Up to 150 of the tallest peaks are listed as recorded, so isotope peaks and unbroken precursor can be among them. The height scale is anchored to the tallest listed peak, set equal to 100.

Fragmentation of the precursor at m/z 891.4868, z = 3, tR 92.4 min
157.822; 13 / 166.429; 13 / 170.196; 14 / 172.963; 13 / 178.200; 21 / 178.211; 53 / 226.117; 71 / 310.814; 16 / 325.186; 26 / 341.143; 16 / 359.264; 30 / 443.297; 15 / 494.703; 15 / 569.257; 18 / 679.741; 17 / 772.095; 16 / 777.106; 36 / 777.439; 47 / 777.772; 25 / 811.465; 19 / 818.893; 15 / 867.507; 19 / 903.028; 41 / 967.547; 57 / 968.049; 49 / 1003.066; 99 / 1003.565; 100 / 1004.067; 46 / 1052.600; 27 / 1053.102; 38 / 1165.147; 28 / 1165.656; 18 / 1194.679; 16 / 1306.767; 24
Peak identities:
m/z 359.264: y3 +LVK
m/z 1306.767: y12
m/z 867.507: y16 2+
m/z 903.028: y17 2+ +A
m/z 967.547: y18 2+ +E
m/z 1003.066: y19 2+ +A
m/z 1052.600: y20 2+ +V
m/z 1165.147: y22 2+ +PQ
m/z 777.106: y22 3+
m/z 569.257: b5
m/z 226.117: internal PQ
m/z 325.186: internal PQV
m/z 341.143: internal DPQ
m/z 777.439: y22 3+ 13C
m/z 777.772: y22 3+ 13C2
m/z 968.049: y18 2+ 13C
m/z 1003.565: y19 2+ 13C
m/z 1004.067: y19 2+ 13C2
m/z 1053.102: y20 2+ 13C
m/z 1165.656: y22 2+ 13C
ID: LDDPQVAEALNSLLDHADLLAVLVK - 0.90
Modifications: none; Molecular formula: C119H198N30O39; Monoisotopic mass: 2671.4432 Da; Error: -1.7 ppm; Intensity explained: 76%; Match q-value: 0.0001; Precursor neutral mass: 2671.439 Da; Stretches of unproven order: L1-D3, P4-Q5, L10-L13, L14-V22, L23-K25

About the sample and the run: The origin of the sample is Mycolicibacterium smegmatis. Experimental condition: material: cells; genotype: ApeB-FLAG; treatment: anhydrotetracycline induction; dose: 10 ng/mL anhydrotetracycline; time: stationary phase (24 h); medium: Middlebrook 7H9 with 0.2% glycerol and 0.05% Tween 80; extract: anti-FLAG immunoprecipitation eluate. Protein cleavage by trypsin. Acquisition: HCD on Orbitrap Fusion Lumos.